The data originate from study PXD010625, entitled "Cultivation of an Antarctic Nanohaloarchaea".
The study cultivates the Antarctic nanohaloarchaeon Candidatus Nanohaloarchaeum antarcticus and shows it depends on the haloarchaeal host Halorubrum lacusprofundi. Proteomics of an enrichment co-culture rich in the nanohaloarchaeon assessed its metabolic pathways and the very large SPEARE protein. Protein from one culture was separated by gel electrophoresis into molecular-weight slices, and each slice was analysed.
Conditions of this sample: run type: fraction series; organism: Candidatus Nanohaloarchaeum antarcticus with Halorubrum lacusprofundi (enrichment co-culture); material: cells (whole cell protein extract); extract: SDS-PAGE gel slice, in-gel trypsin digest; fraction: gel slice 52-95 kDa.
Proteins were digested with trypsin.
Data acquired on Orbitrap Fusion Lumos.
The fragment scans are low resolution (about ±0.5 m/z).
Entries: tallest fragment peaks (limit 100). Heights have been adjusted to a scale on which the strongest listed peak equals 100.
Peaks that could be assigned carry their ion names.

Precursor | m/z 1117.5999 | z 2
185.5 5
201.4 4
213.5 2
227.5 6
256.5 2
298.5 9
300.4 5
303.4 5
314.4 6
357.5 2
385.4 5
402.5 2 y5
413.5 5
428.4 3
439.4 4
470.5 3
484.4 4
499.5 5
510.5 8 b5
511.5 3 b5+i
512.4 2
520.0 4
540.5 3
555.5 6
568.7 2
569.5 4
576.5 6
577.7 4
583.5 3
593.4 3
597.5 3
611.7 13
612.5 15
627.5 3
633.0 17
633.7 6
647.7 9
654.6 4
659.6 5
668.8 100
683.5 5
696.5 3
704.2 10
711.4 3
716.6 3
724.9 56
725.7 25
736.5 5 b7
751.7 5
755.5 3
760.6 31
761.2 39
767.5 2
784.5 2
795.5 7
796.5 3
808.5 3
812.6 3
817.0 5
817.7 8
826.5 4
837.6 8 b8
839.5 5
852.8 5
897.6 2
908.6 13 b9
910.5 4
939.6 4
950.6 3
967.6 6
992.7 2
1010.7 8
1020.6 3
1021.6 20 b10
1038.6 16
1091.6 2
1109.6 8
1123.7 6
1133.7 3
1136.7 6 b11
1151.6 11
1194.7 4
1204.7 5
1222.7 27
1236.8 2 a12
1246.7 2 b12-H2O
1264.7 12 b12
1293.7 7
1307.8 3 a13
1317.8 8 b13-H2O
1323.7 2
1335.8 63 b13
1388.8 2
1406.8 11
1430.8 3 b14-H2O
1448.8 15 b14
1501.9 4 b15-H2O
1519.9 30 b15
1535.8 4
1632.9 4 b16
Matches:
1) LLAPDPETAIDQALALAEVIGGG (prob. 0.99)
Chemical formula: C99H164N24O34; Precursor mass error: +0.5 ppm; Bonds covered: 12 of 22; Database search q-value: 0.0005; Neutral mass: 2233.185 Da